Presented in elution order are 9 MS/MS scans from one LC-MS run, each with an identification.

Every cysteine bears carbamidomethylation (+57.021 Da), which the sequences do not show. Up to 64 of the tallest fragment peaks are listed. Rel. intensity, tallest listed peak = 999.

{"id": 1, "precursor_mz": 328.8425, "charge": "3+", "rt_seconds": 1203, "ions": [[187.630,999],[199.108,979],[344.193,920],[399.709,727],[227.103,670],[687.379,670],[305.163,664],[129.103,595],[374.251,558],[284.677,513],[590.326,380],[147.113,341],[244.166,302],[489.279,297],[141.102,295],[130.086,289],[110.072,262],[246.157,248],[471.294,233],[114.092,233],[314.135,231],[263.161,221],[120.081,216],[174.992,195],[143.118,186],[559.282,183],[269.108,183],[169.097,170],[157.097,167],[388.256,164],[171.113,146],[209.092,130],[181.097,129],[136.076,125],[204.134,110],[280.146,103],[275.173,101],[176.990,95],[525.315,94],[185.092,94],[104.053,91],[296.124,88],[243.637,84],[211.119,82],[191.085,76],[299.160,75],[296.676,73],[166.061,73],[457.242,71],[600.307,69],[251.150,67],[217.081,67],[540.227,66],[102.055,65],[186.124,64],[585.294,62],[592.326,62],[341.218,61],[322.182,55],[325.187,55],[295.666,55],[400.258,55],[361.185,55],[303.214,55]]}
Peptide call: APEPTDARK
Certainty: confident, 99%
Formula: C41H69N13O15
Monoisotopic mass: 983.5036 Da
Matched peaks:
imm(E) 102.055
y1-H2O 129.103
y1-NH3 130.086
a2 141.102
y1 147.113
b2 169.097
y3++ 187.630
y5++ 295.666
PTD-H2O internal 296.124
y2 303.214
y8+++ 305.163
PTD internal 314.135
y6++ 344.193
y3 374.251
y7-H2O++ 399.709
y8++ 457.242
y4 489.279
PEPTD internal 540.227
y5 590.326
y6 687.379

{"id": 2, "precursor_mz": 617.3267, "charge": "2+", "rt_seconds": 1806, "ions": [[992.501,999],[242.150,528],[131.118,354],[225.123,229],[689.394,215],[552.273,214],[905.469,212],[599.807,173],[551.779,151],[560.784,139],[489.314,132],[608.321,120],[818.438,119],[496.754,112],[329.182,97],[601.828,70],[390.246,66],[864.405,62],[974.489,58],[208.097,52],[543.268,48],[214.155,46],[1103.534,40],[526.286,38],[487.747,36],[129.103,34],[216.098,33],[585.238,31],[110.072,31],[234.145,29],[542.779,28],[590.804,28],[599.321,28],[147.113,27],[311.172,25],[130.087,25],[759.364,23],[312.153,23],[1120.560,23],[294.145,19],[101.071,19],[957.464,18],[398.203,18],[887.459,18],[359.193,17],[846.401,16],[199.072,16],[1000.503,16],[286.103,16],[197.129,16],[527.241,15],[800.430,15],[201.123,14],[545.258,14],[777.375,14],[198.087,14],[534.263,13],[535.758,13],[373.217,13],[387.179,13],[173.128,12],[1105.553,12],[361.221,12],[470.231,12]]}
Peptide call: LQSSEAEVRSK
Certainty: confident, 99%
Formula: C50H88N16O20
Monoisotopic mass: 1232.6361 Da
Matched peaks:
imm(Q) 101.071
y1-H2O 129.103
y1-NH3 130.087
y1 147.113
QS-H2O internal 198.087
a2 214.155
QS internal 216.098
b2-NH3 225.123
y2 234.145
b2 242.150
b3-H2O 311.172
b3-NH3 312.153
b3 329.182
y3-NH3 373.217
y3 390.246
b4-H2O 398.203
y9-H2O++ 487.747
y4 489.314
y9++ 496.754
b5-H2O 527.241
b10-NH3++ 535.758
b5 545.258
y10-H2O++ 551.779
y10-NH3++ 552.273
y10++ 560.784
parent-H2O++ 608.321
y6 689.394
y7-H2O 800.430
y7 818.438
y8-H2O 887.459
y8 905.469
y9-H2O 974.489
y9 992.501
b9 1000.503
y10-NH3 1103.534
y10 1120.560

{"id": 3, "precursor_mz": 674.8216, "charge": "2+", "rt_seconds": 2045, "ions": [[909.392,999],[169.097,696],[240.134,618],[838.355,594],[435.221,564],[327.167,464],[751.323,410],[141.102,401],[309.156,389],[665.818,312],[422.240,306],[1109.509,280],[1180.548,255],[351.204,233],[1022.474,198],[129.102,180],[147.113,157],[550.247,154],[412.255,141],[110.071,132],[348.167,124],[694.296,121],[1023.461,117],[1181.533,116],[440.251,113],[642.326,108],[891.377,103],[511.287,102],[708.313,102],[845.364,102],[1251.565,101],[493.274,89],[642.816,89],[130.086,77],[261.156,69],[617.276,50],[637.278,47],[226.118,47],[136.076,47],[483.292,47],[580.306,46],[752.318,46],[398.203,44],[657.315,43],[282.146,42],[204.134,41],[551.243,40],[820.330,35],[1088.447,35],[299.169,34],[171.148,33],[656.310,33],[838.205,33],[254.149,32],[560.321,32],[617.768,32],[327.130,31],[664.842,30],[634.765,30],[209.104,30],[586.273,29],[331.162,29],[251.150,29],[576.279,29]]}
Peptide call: PAASIASGGSN[Deamidated]SSNK
Certainty: confident, 99%
Formula: C53H89N17O24
Monoisotopic mass: 1347.6266 Da
Matched peaks:
y1-H2O 129.102
y1-NH3 130.086
a2 141.102
y1 147.113
b2 169.097
b3 240.134
y2 261.156
a4 299.169
b4-H2O 309.156
b4 327.167
y3-NH3 331.162
a5 412.255
b5-H2O 422.240
y4 435.221
b5 440.251
a6 483.292
b6-H2O 493.274
b6 511.287
y5 550.247
b7-H2O 580.306
y6 637.278
parent-H2O++ 665.818
y7 694.296
y8 751.323
y9 838.355
y10-H2O 891.377
y10 909.392
y11 1022.474
y12 1109.509
y13 1180.548

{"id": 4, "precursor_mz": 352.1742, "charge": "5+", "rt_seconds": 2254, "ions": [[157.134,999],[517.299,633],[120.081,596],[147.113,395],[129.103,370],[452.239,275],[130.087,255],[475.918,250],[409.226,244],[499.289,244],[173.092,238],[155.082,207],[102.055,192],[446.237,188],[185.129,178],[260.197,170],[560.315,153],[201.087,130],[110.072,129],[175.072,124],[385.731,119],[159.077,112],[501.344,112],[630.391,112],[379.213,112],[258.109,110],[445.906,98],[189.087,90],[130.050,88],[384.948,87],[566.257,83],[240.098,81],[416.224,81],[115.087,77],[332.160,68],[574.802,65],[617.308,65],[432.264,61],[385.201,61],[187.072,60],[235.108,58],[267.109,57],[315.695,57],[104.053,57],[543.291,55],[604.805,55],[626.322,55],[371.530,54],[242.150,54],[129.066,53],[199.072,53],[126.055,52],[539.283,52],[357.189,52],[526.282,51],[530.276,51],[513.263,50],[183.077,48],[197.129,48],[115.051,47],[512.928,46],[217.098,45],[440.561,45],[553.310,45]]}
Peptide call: DSEAELQRRHEQMK
Certainty: probable, 90%
Formula: C70H117N25O26S
Monoisotopic mass: 1755.8322 Da
Matched peaks:
imm(E) 102.055
imm(M) 104.053
imm(H) 110.072
y1-H2O 129.103
y1-NH3 130.087
y1 147.113
a2 175.072
y8+++ 371.530
y9+++ 409.226
y10+++ 452.239
y11+++ 475.918

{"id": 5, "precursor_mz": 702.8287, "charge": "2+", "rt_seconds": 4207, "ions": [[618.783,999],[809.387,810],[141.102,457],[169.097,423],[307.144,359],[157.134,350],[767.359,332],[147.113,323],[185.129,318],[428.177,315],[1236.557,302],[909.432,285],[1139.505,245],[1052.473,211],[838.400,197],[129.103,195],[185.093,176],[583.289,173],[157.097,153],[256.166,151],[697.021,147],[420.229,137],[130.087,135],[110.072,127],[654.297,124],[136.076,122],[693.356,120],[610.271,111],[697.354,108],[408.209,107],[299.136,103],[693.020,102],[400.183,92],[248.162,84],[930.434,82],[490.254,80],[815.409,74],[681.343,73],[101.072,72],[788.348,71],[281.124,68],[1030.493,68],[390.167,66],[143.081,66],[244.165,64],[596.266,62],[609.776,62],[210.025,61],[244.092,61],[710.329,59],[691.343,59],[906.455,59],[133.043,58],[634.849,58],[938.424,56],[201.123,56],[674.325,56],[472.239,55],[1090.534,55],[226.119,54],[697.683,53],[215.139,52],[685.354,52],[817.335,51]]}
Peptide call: PAPSNEPEYLCK
Certainty: confident, 99%
Formula: C61H93N15O21S
Monoisotopic mass: 1403.6391 Da
Matched peaks:
y1-H2O 129.103
y1-NH3 130.087
imm(C(cam)) 133.043
imm(Y) 136.076
a2 141.102
y1 147.113
PS-CO internal 157.097
b2 169.097
PS internal 185.093
NE internal 244.092
PSN-H2O internal 281.124
PSN internal 299.136
y2 307.144
PEY internal 390.167
y3 420.229
PSNE internal 428.177
y4 583.289
b6 596.266
y10-H2O++ 609.776
y10-NH3++ 610.271
y10++ 618.783
y11++ 654.297
y6 809.387
y7 938.424
y8 1052.473
y9 1139.505
y10 1236.557

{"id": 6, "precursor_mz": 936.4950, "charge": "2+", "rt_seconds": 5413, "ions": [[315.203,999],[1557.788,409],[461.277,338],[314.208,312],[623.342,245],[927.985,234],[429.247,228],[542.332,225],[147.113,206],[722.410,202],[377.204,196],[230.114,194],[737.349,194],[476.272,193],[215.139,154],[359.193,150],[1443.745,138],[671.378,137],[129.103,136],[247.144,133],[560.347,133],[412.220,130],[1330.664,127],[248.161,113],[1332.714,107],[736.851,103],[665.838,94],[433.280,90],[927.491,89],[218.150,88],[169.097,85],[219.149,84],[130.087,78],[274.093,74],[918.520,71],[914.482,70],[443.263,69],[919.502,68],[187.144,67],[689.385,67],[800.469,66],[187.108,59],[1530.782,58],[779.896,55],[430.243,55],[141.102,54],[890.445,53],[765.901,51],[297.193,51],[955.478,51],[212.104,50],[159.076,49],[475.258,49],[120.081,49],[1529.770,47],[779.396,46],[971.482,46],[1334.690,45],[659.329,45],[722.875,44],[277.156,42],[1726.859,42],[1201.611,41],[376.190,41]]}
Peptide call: TGAISLTREGSQELNPAK
Certainty: confident, 99%
Formula: C78H134N24O29
Monoisotopic mass: 1870.9749 Da
Matched peaks:
y1-H2O 129.103
y1-NH3 130.087
PA-CO internal 141.102
y1 147.113
b2 159.076
PA internal 169.097
LT-CO internal 187.144
b3-H2O 212.104
LT internal 215.139
y2 218.150
b3 230.114
y3-H2O 297.193
ISL internal 314.208
y3 315.203
b5-H2O 412.220
y4 429.247
y5 542.332
b13++ 665.838
y6 671.378
b15++ 779.396
b15++ isotope 779.896
b8 800.469
parent-H2O++ 927.491
parent-NH3++ 927.985
b12 1201.611
b13 1330.664
b14 1443.745
b15 1557.788

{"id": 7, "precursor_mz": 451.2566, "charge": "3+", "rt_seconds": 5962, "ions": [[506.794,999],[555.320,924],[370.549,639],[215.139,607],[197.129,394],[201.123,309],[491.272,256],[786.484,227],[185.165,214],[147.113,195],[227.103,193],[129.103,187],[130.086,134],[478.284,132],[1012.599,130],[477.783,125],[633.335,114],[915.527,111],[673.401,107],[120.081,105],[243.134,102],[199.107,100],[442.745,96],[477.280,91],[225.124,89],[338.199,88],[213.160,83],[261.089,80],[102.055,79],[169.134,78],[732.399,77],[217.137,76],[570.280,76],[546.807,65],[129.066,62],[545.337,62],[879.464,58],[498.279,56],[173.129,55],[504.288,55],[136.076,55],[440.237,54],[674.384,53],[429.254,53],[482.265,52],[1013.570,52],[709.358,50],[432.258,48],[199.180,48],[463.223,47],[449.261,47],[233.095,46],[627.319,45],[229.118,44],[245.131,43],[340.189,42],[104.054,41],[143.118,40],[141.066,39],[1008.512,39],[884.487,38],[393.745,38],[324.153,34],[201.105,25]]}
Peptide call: ELPPELQIREK
Certainty: confident, 99%
Formula: C60H102N16O19
Monoisotopic mass: 1350.7507 Da
Matched peaks:
a1 102.055
y1-H2O 129.103
y1-NH3 130.086
y1 147.113
PE-CO internal 199.107
a2 215.139
b2-H2O 225.124
PE internal 227.103
b2 243.134
y8+++ 338.199
b3 340.189
y9+++ 370.549
y6++ 393.745
y3 432.258
y7-H2O++ 449.261
y8-NH3++ 498.279
y8++ 506.794
y4 545.337
y9-NH3++ 546.807
y9++ 555.320
y5 673.401
y6 786.484
y7 915.527

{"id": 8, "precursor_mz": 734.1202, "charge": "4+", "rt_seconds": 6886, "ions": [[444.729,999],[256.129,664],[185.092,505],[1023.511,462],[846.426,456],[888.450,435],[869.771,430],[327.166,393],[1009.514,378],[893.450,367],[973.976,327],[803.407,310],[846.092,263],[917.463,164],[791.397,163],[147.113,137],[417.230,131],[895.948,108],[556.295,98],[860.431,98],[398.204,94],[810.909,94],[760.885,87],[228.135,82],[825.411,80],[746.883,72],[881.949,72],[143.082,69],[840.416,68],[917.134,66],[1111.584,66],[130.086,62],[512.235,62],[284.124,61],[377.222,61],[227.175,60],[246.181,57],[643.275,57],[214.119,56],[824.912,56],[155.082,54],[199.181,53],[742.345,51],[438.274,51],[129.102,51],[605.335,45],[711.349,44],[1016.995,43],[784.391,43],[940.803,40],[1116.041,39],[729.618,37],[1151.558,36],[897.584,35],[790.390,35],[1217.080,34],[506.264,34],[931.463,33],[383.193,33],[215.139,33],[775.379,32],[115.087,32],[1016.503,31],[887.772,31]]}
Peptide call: [Acetyl]-AAAAAQGGGGGEPRRTEGVGPGVPGEVEMVK
Certainty: confident, 99%
Formula: C122H201N39O43S
Monoisotopic mass: 2932.4461 Da
Matched peaks:
AA-CO internal 115.087
y1-H2O 129.102
y1-NH3 130.086
AA internal 143.082
y1 147.113
GP internal 155.082
b2 185.092
AAA internal 214.119
a3 228.135
y2 246.181
b3 256.129
GEP internal 284.124
b4 327.166
y3 377.222
VPGE internal 383.193
b5 398.204
y8++ 444.729
y4 506.264
PGEVE internal 512.235
y5 605.335
PGEVEM internal 643.275
parent-H2O++++ 729.618
y24+++ 784.391
b17++ 790.390
y7 791.397
y25+++ 803.407
y26+++ 846.092
y26+++ isotope 846.426
y27+++ 869.771
y8 888.450
y28+++ 893.450
y29+++ 917.134
y29+++ isotope 917.463
y30+++ 940.803
b22++ 973.976
b23++ 1023.511

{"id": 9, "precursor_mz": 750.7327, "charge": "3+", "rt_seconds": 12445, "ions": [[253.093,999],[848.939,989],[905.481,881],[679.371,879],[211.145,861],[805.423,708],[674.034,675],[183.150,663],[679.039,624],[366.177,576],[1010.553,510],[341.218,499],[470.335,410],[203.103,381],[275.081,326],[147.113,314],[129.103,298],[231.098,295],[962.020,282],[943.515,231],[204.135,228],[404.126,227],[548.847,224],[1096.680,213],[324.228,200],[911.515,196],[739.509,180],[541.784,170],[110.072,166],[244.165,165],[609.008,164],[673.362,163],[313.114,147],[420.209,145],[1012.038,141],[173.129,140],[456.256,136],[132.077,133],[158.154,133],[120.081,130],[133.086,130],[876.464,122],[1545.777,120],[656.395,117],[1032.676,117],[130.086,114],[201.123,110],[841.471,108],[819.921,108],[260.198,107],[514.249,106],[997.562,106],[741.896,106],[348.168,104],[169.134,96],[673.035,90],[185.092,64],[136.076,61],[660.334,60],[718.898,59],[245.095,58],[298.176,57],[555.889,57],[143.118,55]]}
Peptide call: TEPLISPGCDRIPPALISEGK
Certainty: probable, 90%
Formula: C98H164N26O32S
Monoisotopic mass: 2249.1726 Da
Matched peaks:
y1-H2O 129.103
y1-NH3 130.086
y1 147.113
a2 203.103
y2 204.135
b2 231.098
ISP internal 298.176
PLI internal 324.228
y4 420.209
y19+++ 674.034
y15++ 805.423
y16++ 848.939
y17++ 905.481
y9 911.515
y18++ 962.020
y19++ 1010.553

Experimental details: The specimen is from Homo sapiens. Sample details: material: colorectal tissue, microdissected cells (FFPE); clinical group: adenoma. Protein digestion was performed with trypsin. Fragmentation: HCD.